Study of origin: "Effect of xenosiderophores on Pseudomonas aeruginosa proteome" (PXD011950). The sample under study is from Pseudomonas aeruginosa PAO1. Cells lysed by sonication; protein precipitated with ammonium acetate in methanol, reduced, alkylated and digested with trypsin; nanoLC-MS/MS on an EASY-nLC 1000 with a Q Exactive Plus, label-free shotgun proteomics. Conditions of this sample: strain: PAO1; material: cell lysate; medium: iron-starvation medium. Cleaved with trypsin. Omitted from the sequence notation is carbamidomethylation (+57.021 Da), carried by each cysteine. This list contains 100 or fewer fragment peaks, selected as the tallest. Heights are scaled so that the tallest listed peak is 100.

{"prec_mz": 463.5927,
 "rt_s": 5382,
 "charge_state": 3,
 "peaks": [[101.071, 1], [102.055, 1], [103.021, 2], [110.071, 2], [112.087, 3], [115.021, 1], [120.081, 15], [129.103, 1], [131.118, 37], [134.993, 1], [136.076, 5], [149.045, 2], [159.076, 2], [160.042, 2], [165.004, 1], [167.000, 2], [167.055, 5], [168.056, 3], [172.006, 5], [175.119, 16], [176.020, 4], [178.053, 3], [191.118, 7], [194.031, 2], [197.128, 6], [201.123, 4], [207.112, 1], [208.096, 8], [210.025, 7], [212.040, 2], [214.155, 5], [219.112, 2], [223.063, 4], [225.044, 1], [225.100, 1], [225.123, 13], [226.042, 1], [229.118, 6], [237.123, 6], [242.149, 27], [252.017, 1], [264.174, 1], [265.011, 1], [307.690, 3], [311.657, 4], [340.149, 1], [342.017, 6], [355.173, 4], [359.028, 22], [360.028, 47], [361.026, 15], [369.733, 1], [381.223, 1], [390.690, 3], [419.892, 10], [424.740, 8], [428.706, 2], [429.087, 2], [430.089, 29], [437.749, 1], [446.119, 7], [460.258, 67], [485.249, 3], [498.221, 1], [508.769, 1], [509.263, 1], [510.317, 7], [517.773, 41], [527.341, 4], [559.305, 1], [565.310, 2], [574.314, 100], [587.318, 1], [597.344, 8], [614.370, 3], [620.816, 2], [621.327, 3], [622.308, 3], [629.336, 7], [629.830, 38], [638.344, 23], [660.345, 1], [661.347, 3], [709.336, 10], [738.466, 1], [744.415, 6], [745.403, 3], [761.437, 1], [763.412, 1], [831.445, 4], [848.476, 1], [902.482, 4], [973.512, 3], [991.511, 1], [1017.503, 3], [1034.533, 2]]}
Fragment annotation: 175.119 (y1 +R), 527.341 (y4 +PVR), 264.174 (y4++), 614.370 (y5 +S), 307.690 (y5++), 761.437 (y6 +F), 381.223 (y6++), 848.476 (y7 +S), 424.740 (y7++), 460.258 (y8++ +A), 1034.533 (y9 +D), 517.773 (y9++), 574.314 (y10++ +L), 638.344 (y11++ +Q), 242.149 (b2 +LQ), 510.317 (y4-NH3), 597.344 (y5-NH3), 744.415 (y6-NH3), 831.445 (y7-NH3), 902.482 (y8-NH3), 1017.503 (y9-NH3), 508.769 (y9-H2O++), 509.263 (y9-NH3++), 565.310 (y10-H2O++), 629.336 (y11-H2O++), 629.830 (y11-NH3++), 225.123 (b2-NH3), 214.155 (a2), 159.076 (internal AS), 197.128 (internal PV), 201.123 (internal LD-CO), 229.118 (internal LD), 101.071 (imm Q), 112.087 (imm R-NH3), 120.081 (imm F)
Interpretation: LQLDASFSPVRR, probability 99%
PTMs: none
Theoretical neutral mass: 1387.7572 Da
Precursor mass error: -0.7 ppm
Explained intensity: 58%
Protein: DNA-directed RNA polymerase subunit alpha (rpoA, O52760)
Protein positions: 170-181
Taxon: Pseudomonas aeruginosa
Residues the ladder does not order: P9-R11